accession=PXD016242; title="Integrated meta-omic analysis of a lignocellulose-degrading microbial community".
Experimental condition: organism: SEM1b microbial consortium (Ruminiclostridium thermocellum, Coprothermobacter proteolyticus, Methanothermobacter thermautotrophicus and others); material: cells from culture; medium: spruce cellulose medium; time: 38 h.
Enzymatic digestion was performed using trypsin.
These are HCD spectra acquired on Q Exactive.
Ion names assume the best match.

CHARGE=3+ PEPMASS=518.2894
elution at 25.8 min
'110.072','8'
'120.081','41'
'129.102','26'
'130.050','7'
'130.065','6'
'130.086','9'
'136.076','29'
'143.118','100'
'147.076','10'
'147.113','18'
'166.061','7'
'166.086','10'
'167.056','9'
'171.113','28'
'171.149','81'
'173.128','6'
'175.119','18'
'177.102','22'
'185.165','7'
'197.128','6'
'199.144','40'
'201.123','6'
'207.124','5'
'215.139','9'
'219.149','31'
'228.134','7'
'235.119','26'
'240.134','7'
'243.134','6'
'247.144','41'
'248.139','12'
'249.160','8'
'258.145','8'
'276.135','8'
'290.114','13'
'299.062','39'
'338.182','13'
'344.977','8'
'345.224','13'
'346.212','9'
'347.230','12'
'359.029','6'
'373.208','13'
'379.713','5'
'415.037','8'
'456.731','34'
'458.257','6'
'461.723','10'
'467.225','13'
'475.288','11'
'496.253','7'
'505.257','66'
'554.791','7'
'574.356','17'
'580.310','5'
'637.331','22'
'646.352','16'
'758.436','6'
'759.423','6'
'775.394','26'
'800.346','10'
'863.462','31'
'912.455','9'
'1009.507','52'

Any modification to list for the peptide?
No.

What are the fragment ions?
y1 at 175.119, y3 at 345.224, y6 at 646.352, y7 at 775.394, y8 at 912.455, y8++ at 456.731, y9 at 1009.507, y9++ at 505.257, y10++ at 554.791, b2 at 199.144, y9-H2O++ at 496.253, a2 at 171.149, int VVF at 346.212, imm H at 110.072, imm F at 120.081

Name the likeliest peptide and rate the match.
VVVFVPHESVDAVR
Estimated confidence: 99%

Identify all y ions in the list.
y1, y3, y6, y7, y8, y9 and y10.

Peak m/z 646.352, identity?
Ion: y6. m/z: 646.352. Corresponds to the last 6 residues (SVDAVR), charge 1+.

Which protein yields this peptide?
GTP cyclohydrolase 1 type 2 homolog (Cthe_0892, A3DDU7, Acetivibrio thermocellus), residues 138 to 151.